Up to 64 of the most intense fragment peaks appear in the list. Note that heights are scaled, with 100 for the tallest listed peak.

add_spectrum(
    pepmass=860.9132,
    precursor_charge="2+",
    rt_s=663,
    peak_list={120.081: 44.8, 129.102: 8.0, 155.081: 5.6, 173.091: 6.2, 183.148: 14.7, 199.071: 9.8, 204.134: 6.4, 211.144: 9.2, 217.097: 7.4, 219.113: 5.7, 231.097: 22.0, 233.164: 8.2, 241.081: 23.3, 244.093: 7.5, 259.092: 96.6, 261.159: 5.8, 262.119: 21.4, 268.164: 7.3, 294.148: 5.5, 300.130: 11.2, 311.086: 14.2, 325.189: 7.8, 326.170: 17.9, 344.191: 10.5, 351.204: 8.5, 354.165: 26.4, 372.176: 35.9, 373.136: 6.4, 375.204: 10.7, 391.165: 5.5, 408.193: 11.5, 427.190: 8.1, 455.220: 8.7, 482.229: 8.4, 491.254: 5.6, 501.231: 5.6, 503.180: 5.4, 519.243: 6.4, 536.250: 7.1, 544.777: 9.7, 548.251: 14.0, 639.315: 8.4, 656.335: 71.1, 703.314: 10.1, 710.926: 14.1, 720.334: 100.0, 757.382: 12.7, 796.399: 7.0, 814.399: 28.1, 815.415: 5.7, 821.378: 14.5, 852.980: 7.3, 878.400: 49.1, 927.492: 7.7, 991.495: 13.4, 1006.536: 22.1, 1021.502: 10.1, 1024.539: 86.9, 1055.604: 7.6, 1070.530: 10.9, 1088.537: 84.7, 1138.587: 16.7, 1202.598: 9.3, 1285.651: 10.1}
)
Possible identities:
1) EEIFNPLGTPSQNM[Oxidation]K (confident)
Precursor mass error: -1.1 ppm; Bond coverage: 12 of 14; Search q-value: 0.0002; Neutral mass: 1719.812 Da; Residues the ladder does not order: P10-S11, M14-K15
Marked peaks: 720.334: y6+, 259.092: b2+, 1024.539: y10-CH4SO+, 1088.537: y10+, 656.335: y6-CH4SO+, 878.400: y8+, 120.081: immonium F, 372.176: b3+, 814.399: y8-CH4SO+, 354.165: b3-H2O+, 241.081: b2-H2O+, 231.097: a2+, 262.119: FN internal, 1138.587: y11-CH4SO+, 183.148: PL-CO internal, 821.378: y7+, 991.495: y9+, 757.382: y7-CH4SO+, 408.193: y3+, 1070.530: y10-H2O+, 375.204: IFN internal, 344.191: y3-CH4SO+, 1285.651: y12-CH4SO+, 703.314: y6-NH3+, 544.777: y10++, 1202.598: y11+, 211.144: PL internal, 233.164: IF-CO internal, 427.190: PSQN internal, 129.102: y1-H2O+, 325.189: NPL internal, 927.492: y9-CH4SO+, 268.164: PLG internal, 536.250: y4+, 796.399: y14++, 519.243: b4+, 261.159: IF internal, 501.231: b4-H2O+, 391.165: y3-NH3+, 294.148: y2+

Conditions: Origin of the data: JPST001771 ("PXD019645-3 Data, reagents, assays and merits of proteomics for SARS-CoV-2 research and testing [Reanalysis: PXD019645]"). Recorded for this sample: material: cells. Enzyme used for proteolysis: trypsin. Instrument of acquisition: Orbitrap Fusion Lumos.